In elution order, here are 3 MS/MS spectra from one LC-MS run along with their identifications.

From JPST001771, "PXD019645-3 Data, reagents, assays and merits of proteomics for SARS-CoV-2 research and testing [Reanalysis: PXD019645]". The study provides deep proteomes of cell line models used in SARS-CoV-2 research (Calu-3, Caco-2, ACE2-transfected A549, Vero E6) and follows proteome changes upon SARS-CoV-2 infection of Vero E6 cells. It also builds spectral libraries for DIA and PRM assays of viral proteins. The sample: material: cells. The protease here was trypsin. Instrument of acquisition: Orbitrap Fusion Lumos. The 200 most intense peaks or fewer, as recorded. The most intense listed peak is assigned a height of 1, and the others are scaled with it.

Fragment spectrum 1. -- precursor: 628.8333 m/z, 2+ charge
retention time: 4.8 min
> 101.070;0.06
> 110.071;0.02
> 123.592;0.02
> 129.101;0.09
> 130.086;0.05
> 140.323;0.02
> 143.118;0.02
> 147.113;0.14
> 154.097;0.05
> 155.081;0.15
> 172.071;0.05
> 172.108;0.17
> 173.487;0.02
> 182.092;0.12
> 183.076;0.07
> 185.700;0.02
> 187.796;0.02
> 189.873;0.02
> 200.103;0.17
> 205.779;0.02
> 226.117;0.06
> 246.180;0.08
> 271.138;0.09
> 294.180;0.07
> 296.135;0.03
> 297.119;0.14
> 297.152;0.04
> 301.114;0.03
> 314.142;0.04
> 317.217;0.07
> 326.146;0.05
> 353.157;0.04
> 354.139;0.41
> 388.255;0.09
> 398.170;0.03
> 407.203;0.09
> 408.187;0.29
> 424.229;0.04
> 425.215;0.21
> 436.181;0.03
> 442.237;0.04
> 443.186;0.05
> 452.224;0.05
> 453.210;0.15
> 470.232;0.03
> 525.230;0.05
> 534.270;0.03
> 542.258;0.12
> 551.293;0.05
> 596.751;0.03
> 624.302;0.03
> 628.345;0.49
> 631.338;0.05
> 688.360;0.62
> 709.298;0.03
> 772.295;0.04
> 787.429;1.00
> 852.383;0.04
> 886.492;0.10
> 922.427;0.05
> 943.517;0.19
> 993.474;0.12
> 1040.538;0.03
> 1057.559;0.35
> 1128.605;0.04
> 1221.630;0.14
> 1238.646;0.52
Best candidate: QANGVVGNEAAVK (99%)
Measured neutral mass: 1255.652 Da
Fragment ions:
a1 101.07
y1-H2O 129.10
y1-NH3 130.09
y1 147.11
int. NG 172.07
a2 172.11
b2-H2O 182.09
b2-NH3 183.08
b2 200.10
y2 246.18
int. NGV 271.14
b3-H2O 296.14
b3-NH3 297.12
int. GNE 301.11
b3 314.14
y3 317.22
b4-H2O 353.16
b4-NH3 354.14
y4 388.26
a5 442.24
b5-H2O 452.22
b5-NH3 453.21
b5 470.23
b6-H2O 551.29
y6 631.34
y7 688.36
y8 787.43
b9-NH3 852.38
y9 886.49
b10-H2O 922.43
y10 943.52
b11-H2O 993.47
y11-NH3 1040.54
y11 1057.56
y12 1128.61

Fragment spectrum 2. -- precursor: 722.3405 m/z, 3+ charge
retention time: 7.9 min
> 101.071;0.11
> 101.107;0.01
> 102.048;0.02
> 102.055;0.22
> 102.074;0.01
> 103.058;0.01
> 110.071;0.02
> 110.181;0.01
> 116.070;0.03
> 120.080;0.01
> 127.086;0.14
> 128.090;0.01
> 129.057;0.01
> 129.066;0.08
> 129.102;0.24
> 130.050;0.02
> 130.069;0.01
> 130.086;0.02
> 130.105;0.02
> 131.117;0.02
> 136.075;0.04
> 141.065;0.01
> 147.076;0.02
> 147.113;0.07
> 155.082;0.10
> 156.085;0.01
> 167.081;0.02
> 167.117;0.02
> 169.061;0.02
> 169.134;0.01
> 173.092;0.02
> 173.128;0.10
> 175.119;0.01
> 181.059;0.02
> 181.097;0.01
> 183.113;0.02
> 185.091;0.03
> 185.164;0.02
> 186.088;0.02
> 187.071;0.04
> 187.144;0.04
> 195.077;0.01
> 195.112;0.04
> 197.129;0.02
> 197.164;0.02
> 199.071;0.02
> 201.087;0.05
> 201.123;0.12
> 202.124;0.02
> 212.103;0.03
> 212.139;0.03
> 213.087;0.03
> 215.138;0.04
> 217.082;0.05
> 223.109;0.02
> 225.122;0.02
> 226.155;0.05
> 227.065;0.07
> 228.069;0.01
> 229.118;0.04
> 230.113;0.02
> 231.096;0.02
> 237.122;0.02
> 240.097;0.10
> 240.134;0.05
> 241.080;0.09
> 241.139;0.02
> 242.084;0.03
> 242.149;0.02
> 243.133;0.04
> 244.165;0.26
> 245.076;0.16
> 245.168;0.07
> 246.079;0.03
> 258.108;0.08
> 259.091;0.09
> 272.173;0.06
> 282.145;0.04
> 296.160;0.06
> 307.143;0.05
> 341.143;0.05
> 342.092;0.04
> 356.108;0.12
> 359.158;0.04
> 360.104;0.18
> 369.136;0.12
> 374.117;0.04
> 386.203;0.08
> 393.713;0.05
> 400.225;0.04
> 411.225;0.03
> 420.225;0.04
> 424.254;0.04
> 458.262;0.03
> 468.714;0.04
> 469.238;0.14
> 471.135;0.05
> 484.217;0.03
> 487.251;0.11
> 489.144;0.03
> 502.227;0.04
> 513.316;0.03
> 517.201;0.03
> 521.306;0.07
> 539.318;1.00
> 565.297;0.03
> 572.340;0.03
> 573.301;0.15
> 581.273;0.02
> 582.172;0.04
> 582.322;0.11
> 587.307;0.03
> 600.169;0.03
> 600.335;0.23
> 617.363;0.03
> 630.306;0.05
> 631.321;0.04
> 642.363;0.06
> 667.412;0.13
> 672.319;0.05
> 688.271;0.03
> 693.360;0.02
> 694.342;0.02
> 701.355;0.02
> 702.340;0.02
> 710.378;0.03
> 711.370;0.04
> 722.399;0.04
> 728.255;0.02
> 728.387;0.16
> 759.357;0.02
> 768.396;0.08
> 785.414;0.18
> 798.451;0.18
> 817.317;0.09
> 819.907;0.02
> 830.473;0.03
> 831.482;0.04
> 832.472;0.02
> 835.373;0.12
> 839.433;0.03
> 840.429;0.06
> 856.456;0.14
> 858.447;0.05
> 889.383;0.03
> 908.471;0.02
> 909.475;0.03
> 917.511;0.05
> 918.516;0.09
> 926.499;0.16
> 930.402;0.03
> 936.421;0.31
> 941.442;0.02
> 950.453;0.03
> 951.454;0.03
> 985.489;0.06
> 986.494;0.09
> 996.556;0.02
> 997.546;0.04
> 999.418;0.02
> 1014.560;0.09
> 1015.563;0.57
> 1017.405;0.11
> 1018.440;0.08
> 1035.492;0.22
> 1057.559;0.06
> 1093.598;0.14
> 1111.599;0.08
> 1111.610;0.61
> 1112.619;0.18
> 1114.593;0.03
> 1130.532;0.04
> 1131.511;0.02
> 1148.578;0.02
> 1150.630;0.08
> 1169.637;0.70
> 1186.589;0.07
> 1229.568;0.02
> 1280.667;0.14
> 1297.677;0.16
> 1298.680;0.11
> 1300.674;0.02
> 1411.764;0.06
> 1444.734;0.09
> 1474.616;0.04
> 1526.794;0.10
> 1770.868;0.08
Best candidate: SLKEEDGEEIVTYDHLC[Carbamidomethyl]K (90%)
Measured neutral mass: 2164.000 Da
Fragment ions:
imm. K 101.11
imm. E 102.06
imm. E 13C 103.06
imm. H 110.07
y1-H2O 129.10
y1-NH3 130.09
imm. Y 136.08
y1 147.11
a2 173.13
b2-H2O 183.11
b2 201.12
b2 13C 202.12
y2 307.14
y3 420.23
b4 458.26
y7 2+ 468.71
b5 587.31
y10-H2O 2+ 630.31
y5 672.32
b7 759.36
y6 835.37
y7 936.42
b9-H2O 999.42
y8 1035.49
y9 1148.58

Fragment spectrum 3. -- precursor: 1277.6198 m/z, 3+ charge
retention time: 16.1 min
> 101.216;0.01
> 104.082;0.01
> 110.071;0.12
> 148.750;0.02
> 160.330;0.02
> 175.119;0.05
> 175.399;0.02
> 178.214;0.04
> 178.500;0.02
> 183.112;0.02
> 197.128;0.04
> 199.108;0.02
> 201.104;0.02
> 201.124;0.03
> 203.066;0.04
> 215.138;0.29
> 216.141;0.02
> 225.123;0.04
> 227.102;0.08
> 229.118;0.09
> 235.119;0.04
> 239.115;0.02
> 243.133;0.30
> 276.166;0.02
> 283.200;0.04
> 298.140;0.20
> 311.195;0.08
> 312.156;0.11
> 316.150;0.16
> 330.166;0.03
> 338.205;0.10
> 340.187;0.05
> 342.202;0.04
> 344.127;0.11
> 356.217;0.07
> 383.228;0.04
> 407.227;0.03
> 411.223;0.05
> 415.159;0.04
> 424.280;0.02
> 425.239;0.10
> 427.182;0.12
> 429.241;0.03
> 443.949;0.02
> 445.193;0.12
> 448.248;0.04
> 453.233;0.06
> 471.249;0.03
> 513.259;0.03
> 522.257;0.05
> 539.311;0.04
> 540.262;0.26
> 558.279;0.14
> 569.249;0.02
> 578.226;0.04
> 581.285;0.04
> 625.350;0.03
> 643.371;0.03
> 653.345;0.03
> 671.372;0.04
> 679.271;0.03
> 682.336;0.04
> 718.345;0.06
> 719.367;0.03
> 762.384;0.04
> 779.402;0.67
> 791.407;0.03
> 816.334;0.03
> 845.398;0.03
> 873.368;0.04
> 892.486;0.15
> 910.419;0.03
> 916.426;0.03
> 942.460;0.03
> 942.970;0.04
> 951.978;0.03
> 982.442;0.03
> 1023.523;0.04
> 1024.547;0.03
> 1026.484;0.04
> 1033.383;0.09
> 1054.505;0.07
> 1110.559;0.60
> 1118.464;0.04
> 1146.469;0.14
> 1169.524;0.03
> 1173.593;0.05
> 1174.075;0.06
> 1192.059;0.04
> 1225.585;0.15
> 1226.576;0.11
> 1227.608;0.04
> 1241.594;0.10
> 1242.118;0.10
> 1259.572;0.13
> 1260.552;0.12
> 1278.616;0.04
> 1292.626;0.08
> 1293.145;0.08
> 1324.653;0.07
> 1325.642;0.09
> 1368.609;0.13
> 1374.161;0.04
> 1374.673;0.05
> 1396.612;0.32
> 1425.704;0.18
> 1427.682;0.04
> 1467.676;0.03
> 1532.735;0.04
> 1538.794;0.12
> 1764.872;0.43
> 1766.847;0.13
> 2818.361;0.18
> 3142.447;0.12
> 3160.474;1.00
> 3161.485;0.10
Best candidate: ELLDSLPMDAYTHGC[Carbamidomethyl]ILHPELTVDSMIPAYATTR (99%)
Measured neutral mass: 3829.838 Da
Fragment ions:
imm. H 110.07
y1 175.12
int. SL-H2O 183.11
int. PE-CO 199.11
int. SL 201.12
int. DS 203.07
a2 215.14
a2 13C 216.14
b2-H2O 225.12
int. PE 227.10
int. LD 229.12
int. HP 235.12
int. TH 239.12
b2 243.13
y2 276.17
int. LDS-H2O 298.14
int. LDS 316.15
b3-H2O 338.21
int. PEL 340.19
int. LLD 342.20
int. PMD 344.13
b3 356.22
y4 448.25
b4-H2O 453.23
b4 471.25
b5-H2O 540.26
b5 558.28
int. PMDAY 578.23
b6-H2O 653.35
int. PMDAYT 679.27
y7-NH3 762.38
y7 779.40
y8 892.49
y17-H2O 2+ 942.46
y9 1023.52
y10 1110.56
y11 1225.59
y22 2+ 1241.59
y12 1324.65
y13 1425.70
y14 1538.79
y16 1764.87
y28-H2O 3142.45
y28 3160.47
y28 13C 3161.49